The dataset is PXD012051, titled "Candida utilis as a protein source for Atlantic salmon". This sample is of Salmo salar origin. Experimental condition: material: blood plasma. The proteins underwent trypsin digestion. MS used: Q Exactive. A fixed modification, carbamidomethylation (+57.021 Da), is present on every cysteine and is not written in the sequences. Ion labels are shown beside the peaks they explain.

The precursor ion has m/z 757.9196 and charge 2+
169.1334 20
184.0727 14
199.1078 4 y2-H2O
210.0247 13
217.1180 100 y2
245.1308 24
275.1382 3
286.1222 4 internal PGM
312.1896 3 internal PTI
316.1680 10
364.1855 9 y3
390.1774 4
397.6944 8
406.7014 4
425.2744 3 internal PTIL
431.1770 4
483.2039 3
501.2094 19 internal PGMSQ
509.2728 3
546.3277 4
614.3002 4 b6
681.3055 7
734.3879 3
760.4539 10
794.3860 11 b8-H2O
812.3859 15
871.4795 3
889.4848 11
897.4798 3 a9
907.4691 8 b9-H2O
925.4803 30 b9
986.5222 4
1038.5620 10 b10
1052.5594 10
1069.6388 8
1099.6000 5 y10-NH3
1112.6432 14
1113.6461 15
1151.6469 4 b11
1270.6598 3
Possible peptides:
- IPGMSQPTILLFPT | 90%
Modified residues: none
Molecular formula: C71H115N15O19S
Calculated mass: 1513.8214 Da
Share of listed intensity explained: 50%
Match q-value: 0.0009
Protein: Fetuin B (fetub, A0A1S3KK24)
Protein positions: 471-484
Termini: one end was not made by the enzyme
Order not fixed by the main ion series: I1-Q6, P7-I9, P13-T14